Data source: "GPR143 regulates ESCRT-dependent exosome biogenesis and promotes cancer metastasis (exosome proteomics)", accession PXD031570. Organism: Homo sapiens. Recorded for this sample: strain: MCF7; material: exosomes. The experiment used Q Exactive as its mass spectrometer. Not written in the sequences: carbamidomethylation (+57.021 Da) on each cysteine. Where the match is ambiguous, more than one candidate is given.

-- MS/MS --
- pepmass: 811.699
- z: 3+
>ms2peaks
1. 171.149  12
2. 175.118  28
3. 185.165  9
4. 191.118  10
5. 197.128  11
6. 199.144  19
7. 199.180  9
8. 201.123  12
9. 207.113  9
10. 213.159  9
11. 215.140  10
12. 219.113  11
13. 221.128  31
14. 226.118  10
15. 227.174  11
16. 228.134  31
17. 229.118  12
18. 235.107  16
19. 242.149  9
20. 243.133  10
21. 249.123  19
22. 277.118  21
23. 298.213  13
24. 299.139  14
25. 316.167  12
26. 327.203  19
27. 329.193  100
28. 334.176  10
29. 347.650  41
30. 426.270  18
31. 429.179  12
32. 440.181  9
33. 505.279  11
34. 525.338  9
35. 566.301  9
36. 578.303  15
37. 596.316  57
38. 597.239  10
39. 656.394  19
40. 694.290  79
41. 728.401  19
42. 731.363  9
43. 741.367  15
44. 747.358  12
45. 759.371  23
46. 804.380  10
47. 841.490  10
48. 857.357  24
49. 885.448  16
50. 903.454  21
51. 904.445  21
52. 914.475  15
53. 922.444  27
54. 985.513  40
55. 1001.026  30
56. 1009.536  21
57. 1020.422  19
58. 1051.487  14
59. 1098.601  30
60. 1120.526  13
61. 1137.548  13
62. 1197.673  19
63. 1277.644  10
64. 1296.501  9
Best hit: QKDFLDGVYAFEYYPST[Phospho]PGR (85%); QKDFLDGVYAFEYYPS[Phospho]TPGR (10%)
PTMs: phosphorylation on T17
Chemical formula: C110H154N25O36P
Matched intensity: 56%
Backbone bonds with an ion: 10 of 19
Source protein: Filamin-B (FLNB, O75369)
Protein positions: 503-522
Protein's organism: Homo sapiens
Measured neutral mass: 2432.075 Da
Peak annotations for the leading candidate:
329.193	y3
694.290	y6
596.316	y6-98
347.650	y6(2+)
175.118	y1
922.444	y8-98
857.357	y7
759.371	y7-98
904.445	b8 M+1
903.454	b8
277.118	int(FE)
249.123	int(FE-28)
1020.422	y8
885.448	b8-18
235.107	int(YA)
1051.487	y9-98
1137.548	b10
1120.526	b10-17
747.358	b6
229.118	int(LD)
429.179	y7(2+)
201.123	int(LD-28)
219.113	int(AF)
334.176	int(VYA)
191.118	int(AF-28)
597.239	y5
804.380	b7
1296.501	y10
207.113	int(YA-28)
440.181	int(FEY)